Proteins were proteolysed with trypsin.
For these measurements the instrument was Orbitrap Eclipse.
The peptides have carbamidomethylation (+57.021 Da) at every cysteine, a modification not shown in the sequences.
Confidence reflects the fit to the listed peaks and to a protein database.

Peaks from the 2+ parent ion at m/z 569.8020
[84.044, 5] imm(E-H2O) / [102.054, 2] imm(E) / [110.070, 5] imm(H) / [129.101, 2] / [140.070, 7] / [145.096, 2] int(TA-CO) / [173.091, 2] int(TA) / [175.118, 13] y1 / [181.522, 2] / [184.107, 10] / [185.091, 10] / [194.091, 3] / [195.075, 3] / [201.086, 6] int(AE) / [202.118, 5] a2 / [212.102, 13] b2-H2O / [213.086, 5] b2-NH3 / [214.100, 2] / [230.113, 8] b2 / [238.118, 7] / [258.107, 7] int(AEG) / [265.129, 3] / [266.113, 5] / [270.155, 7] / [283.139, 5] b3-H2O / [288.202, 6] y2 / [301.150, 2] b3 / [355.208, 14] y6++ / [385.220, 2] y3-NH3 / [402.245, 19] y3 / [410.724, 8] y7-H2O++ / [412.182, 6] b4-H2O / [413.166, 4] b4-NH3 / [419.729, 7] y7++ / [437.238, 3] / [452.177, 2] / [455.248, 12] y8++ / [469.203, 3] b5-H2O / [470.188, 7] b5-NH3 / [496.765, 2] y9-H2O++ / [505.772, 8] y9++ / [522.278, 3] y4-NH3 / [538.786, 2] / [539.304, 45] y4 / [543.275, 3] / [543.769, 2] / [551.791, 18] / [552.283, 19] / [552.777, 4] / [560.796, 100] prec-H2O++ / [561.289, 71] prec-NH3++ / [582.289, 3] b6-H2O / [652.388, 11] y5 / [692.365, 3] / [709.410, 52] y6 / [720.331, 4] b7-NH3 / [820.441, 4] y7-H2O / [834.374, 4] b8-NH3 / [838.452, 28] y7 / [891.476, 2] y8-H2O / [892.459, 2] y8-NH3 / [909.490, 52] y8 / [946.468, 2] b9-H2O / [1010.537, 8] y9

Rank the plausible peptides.
QTAEGLHNLR - 0.99

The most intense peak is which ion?
The peak at m/z 560.796 is prec-H2O++: the whole peptide after loss of water.